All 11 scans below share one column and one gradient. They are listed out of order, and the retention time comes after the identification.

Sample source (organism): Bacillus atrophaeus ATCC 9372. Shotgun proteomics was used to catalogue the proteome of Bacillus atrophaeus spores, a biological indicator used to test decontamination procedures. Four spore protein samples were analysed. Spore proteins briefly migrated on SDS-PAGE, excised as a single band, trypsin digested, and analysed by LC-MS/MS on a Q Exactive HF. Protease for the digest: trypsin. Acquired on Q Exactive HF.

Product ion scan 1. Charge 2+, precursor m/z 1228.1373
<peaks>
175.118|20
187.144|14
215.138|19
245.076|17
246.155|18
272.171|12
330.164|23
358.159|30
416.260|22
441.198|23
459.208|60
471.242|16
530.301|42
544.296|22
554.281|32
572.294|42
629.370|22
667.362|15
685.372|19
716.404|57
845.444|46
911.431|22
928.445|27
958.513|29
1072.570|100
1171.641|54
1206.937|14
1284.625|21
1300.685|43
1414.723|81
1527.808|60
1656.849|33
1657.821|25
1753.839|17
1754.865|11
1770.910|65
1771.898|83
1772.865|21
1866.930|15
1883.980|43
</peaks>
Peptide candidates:
#1 TLDEIINELNEVNLESVNGLAR, 99%
Peak labels: 175.118 (y1), 187.144 (a2), 215.138 (b2), 245.076 (internal-DE), 246.155 (y2), 330.164 (b3), 358.159 (internal-LDE), 416.260 (y4), 441.198 (b4-H2O), 459.208 (b4), 471.242 (internal-LDEI), 530.301 (y5), 544.296 (a5), 554.281 (b5-H2O), 572.294 (b5), 629.370 (y6), 667.362 (b6-H2O), 685.372 (b6), 716.404 (y7), 845.444 (y8), 911.431 (b8-NH3), 928.445 (b8), 958.513 (y9), 1072.570 (y10), 1171.641 (y11), 1284.625 (b11), 1300.685 (y12), 1414.723 (y13), 1527.808 (y14), 1656.849 (y15), 1753.839 (y16-NH3), 1770.910 (y16), 1866.930 (y17-NH3), 1883.980 (y17)
Recorded at 122.1 min

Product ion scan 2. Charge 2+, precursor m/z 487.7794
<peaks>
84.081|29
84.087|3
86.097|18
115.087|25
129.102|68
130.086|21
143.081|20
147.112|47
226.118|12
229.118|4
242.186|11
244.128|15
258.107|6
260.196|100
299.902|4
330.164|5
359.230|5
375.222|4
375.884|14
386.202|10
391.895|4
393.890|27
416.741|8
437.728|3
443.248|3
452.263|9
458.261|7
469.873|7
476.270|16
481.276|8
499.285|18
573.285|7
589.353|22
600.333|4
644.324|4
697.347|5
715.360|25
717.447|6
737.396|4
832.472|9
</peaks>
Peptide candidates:
#1 AADKITDLK, 99%
Peak labels: 84.081 (imm. K-NH3), 86.097 (imm. L/I), 115.087 (a2), 129.102 (y1-H2O), 130.086 (y1-NH3), 143.081 (b2), 147.112 (y1), 229.118 (internal-DL), 242.186 (y2-H2O), 244.128 (internal-DK), 258.107 (b3), 260.196 (y2), 330.164 (internal-ITD), 359.230 (y6²⁺), 375.222 (y3), 386.202 (b4), 416.741 (y7²⁺), 443.248 (internal-ITDL), 452.263 (y8²⁺), 458.261 (y4-H2O), 476.270 (y4), 481.276 (b5-H2O), 499.285 (b5), 589.353 (y5), 600.333 (b6), 697.347 (b7-H2O), 715.360 (b7), 717.447 (y6), 832.472 (y7)
Recorded at 30.3 min

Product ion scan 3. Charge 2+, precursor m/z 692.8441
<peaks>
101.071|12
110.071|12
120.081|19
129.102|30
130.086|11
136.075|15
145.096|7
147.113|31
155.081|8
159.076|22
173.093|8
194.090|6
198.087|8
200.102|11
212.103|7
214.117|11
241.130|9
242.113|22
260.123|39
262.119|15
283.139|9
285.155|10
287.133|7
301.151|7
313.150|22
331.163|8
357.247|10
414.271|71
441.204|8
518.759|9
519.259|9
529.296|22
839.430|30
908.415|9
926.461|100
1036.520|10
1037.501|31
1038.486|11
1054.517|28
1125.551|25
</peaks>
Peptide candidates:
#1 TGTAQSFYDGPIK, 99%
Peak labels: 101.071 (imm. Q), 120.081 (imm. F), 129.102 (y1-H2O), 130.086 (y1-NH3), 136.075 (imm. Y), 145.096 (internal-TA-CO), 147.113 (y1), 155.081 (internal-GP), 159.076 (b2), 173.093 (internal-TA), 200.102 (internal-AQ), 242.113 (b3-H2O), 260.123 (b3), 283.139 (internal-TAQ-H2O), 287.133 (internal-AQS), 301.151 (internal-TAQ), 313.150 (b4-H2O), 331.163 (b4), 357.247 (y3), 414.271 (y4), 441.204 (b5-H2O), 518.759 (y9-H2O²⁺), 519.259 (y9-H2O²⁺ isotope), 529.296 (y5), 839.430 (y7), 926.461 (y8), 1036.520 (y9-H2O), 1037.501 (y9-NH3), 1054.517 (y9), 1125.551 (y10)
Recorded at 67.4 min

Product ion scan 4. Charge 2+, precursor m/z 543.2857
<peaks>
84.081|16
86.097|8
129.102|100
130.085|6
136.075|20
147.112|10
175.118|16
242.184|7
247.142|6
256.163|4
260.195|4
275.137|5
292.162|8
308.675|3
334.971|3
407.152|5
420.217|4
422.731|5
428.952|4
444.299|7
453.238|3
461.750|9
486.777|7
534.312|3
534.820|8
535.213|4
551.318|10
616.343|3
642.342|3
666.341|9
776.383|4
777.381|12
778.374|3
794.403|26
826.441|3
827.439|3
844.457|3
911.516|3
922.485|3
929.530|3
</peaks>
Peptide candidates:
#1 YKQDYQIK, 99%
Peak labels: 84.081 (imm. K-NH3), 86.097 (imm. L/I), 129.102 (y1-H2O), 130.085 (y1-NH3), 136.075 (imm. Y), 147.112 (y1), 242.184 (y2-H2O), 260.195 (y2), 275.137 (b2-NH3), 292.162 (b2), 407.152 (internal-QDY), 420.217 (b3), 453.238 (y7-NH3²⁺), 461.750 (y7²⁺), 535.213 (internal-QDYQ), 551.318 (y4), 666.341 (y5), 776.383 (y6-H2O), 777.381 (y6-NH3), 794.403 (y6), 922.485 (y7)
Recorded at 26.3 min

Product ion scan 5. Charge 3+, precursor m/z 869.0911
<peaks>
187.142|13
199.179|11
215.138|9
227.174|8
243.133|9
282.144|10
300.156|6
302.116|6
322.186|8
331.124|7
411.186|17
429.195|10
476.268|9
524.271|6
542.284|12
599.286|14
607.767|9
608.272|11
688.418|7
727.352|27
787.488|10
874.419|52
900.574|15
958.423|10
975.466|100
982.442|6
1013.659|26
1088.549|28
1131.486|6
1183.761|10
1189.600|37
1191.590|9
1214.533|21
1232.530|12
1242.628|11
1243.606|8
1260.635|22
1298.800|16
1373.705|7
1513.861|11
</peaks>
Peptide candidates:
#1 EGLEIQNESMTLATITFQNYFR, 99%
Peak labels: 187.142 (internal-TL-CO), 215.138 (internal-TL), 243.133 (y3²⁺), 282.144 (b3-H2O), 300.156 (b3), 322.186 (y2), 331.124 (internal-NES), 411.186 (b4-H2O), 429.195 (b4), 524.271 (b5-H2O), 542.284 (b5), 599.286 (y4), 727.352 (y5), 874.419 (y6), 958.423 (y7-NH3), 975.466 (y7), 982.442 (b9-H2O), 1088.549 (y8), 1131.486 (b10), 1189.600 (y9), 1214.533 (b11-H2O), 1232.530 (b11), 1242.628 (y10-H2O), 1243.606 (y10-NH3), 1260.635 (y10), 1373.705 (y11)
Recorded at 122.1 min

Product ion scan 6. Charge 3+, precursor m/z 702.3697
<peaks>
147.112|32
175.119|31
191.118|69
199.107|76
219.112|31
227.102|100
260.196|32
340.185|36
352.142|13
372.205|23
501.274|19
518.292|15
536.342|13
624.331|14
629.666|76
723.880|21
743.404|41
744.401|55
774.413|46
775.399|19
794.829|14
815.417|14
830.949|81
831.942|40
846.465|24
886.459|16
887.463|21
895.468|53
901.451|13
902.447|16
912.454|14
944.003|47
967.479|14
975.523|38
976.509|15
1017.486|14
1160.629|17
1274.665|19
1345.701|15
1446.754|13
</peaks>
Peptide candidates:
#1 FAPELTTANGKEYFYLLK, 99%
Peak labels: 147.112 (y1), 191.118 (a2), 199.107 (internal-PE-CO), 219.112 (b2), 227.102 (internal-PE), 260.196 (y2), 340.185 (internal-PEL), 536.342 (y4), 629.666 (y16³⁺), 723.880 (y12²⁺), 774.413 (y13²⁺), 830.949 (y14²⁺), 846.465 (y6), 886.459 (y15-H2O²⁺), 895.468 (y15²⁺), 944.003 (y16²⁺), 975.523 (y7), 1160.629 (y9), 1274.665 (y10), 1345.701 (y11), 1446.754 (y12)
Recorded at 106.9 min

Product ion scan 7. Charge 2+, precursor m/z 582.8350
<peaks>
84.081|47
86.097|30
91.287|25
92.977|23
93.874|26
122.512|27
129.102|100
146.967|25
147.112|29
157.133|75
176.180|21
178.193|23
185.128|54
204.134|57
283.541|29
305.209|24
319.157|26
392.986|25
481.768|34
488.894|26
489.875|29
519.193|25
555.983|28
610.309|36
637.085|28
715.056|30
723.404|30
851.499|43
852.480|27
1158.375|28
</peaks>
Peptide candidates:
#1 ALEKLYKDGK, 99%
Peak labels: 84.081 (imm. K-NH3), 86.097 (imm. L/I), 129.102 (y1-H2O), 147.112 (y1), 157.133 (a2), 185.128 (b2), 204.134 (y2), 319.157 (y3), 481.768 (y8-H2O²⁺), 610.309 (y5), 723.404 (y6), 851.499 (y7)
Recorded at 25.1 min

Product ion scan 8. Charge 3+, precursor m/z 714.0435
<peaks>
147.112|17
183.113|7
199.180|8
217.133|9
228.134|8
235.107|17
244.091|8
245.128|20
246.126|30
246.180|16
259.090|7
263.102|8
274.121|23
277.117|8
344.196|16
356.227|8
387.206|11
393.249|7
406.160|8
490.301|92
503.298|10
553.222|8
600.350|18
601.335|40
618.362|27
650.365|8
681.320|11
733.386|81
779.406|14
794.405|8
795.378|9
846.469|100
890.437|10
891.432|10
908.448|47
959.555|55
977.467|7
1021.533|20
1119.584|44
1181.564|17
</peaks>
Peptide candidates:
#1 LNKFFEEIC[+57.0215]LLDQPFVK, 99%
Peak labels: 147.112 (y1), 217.133 (internal-PF-CO), 228.134 (b2), 244.091 (internal-DQ), 245.128 (internal-PF), 246.126 (internal-IC[+57.0215]-CO), 246.180 (y2), 259.090 (internal-EE), 274.121 (internal-IC[+57.0215]), 277.117 (internal-FE), 344.196 (internal-PFV), 356.227 (b3), 387.206 (internal-IC[+57.0215]L), 393.249 (y3), 406.160 (internal-FEE), 490.301 (y4), 503.298 (b4), 601.335 (y5-NH3), 618.362 (y5), 650.365 (b5), 733.386 (y6), 779.406 (b6), 846.469 (y7), 890.437 (b7-H2O), 908.448 (b7), 959.555 (y8), 1021.533 (b8), 1119.584 (y9), 1181.564 (b9)
Recorded at 114.5 min

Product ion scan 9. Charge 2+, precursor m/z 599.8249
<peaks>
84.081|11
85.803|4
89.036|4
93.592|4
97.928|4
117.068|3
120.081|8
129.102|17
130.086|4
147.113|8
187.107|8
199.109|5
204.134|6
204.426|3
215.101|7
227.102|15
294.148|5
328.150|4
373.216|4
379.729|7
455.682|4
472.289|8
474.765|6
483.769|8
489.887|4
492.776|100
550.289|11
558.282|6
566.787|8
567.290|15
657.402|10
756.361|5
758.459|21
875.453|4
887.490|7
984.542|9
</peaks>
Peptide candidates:
#1 VDPETGKVTPR, 99%
Peak labels: 84.081 (imm. K-NH3), 187.107 (a2), 199.109 (internal-TP), 215.101 (b2), 227.102 (internal-PE), 294.148 (b3-H2O), 328.150 (internal-PET), 373.216 (y3), 379.729 (y7²⁺), 472.289 (y4), 483.769 (y9-H2O²⁺), 492.776 (y9²⁺), 550.289 (y10²⁺), 657.402 (y6), 758.459 (y7), 887.490 (y8), 984.542 (y9)
Recorded at 25.9 min

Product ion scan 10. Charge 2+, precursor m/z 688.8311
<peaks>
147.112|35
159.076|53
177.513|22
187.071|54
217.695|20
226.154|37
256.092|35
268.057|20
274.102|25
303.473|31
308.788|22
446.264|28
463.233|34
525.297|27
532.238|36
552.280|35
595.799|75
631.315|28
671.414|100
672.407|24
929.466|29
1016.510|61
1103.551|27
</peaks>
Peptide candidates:
#1 DASSSEEPKGLEK, 99%
Peak labels: 147.112 (y1), 159.076 (a2), 187.071 (b2), 226.154 (internal-PK), 256.092 (b3-H2O), 274.102 (b3), 446.264 (y4), 552.280 (y10²⁺), 595.799 (y11²⁺), 631.315 (y12²⁺), 671.414 (y6), 1016.510 (y9), 1103.551 (y10)
Recorded at 27.4 min

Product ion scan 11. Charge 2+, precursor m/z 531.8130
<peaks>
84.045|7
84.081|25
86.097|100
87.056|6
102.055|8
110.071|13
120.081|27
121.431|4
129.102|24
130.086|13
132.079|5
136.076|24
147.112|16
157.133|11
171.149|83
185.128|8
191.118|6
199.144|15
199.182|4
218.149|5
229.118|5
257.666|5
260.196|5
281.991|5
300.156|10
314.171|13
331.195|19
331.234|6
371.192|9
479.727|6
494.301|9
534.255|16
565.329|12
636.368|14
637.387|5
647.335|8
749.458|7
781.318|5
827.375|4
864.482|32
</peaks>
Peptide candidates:
#1 VVDLAAYIAK, 99%
Peak labels: 84.081 (imm. K-NH3), 86.097 (imm. L/I), 129.102 (y1-H2O), 130.086 (y1-NH3), 136.076 (imm. Y), 147.112 (y1), 157.133 (internal-LA-CO), 171.149 (a2), 185.128 (internal-LA), 199.144 (b2), 218.149 (y2), 229.118 (internal-DL), 300.156 (internal-DLA), 314.171 (b3), 331.234 (y3), 371.192 (internal-DLAA), 494.301 (y4), 565.329 (y5), 636.368 (y6), 749.458 (y7), 864.482 (y8)
Recorded at 98.3 min